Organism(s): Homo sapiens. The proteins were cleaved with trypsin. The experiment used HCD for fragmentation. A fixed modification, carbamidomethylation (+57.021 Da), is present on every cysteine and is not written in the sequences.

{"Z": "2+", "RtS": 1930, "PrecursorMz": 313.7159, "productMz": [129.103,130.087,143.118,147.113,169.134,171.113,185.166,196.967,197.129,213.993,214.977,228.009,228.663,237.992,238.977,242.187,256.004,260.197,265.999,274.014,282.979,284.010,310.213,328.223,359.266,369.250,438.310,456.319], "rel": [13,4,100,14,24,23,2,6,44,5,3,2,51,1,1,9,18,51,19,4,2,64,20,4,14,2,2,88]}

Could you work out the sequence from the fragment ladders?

The precursor ion at m/z 313.7159 carries charge 2+, so its neutral mass is 625.417 Da.

From a start of water plus a proton (19.018), the y ions read from the C-terminal end:
y1 147.113: +128.095 = K
y2 260.197: +113.084 = L/I
y3 359.266: +99.069 = V
y4 456.319: +97.053 = P
Last y ion to whole peptide (MH+): 170.11 = a gap that may be A + V, or G + L/I (this step gives no order)

What the steps support is [170.11 Da]PVLK; they leave the rest open. Read L as L or I.

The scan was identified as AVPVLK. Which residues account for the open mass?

Gap 170.11 -> AV (170.106)
The peptide's calculated mass is 625.416 Da.

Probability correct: 0.95
Assignments: 129.10 y1-H2O, 130.09 y1-NH3, 143.12 a2, 147.11 y1, 169.13 int(VP-CO), 171.11 b2, 197.13 int(VP), 228.66 y4 2+, 242.19 y2-H2O, 260.20 y2, 310.21 int(PVL), 359.27 y3, 438.31 y4-H2O, 456.32 y4